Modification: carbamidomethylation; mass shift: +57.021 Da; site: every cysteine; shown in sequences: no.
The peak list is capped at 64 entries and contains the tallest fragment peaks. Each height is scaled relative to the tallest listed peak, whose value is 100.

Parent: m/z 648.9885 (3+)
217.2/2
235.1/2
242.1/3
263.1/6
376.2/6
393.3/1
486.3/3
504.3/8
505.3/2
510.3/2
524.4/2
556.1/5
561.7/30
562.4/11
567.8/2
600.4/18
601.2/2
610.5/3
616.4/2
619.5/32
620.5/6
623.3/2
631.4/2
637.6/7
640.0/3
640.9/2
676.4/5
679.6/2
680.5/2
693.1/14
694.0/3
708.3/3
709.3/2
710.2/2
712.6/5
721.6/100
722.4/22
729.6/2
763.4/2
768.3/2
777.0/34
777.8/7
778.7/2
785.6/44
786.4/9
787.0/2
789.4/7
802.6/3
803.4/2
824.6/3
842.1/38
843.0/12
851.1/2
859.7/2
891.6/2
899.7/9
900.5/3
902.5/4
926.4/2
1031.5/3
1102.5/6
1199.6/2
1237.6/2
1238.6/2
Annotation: 763.4 is y7, 926.4 is y8, 1237.6 is y11, 619.5 is y11++, 693.1 is y12++, 721.6 is y13++, 785.6 is y14++, 842.1 is y15++, 899.7 is y16++, 600.4 is y16+++, 263.1 is b2, 376.2 is b3, 504.3 is b4, 708.3 is b6, 486.3 is b4-H2O, 505.3 is b4 M+1, 709.3 is b6 M+1
Best match: FDIQGFPTLYFHTSSGK
Assignment confidence: near certain, 99%
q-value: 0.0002
From protein: Protein disulfide-isomerase (KP509_01G011100, A0A8T2VI33)
Taxon: Ceratopteris richardii
Observed mass: 1943.944 Da
Residues whose order the peaks leave open: P7-L9, F11-K17

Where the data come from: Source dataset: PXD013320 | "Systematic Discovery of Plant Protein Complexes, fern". In terms of species, the sample is from Ceratopteris richardii. Sample conditions: run type: fraction series; material: frond extract; extract: native extract, size exclusion chromatography. Proteins were subjected to digestion with trypsin. Mass spectrometer used: Orbitrap Fusion. Expect fragment mass errors of up to 0.5 m/z.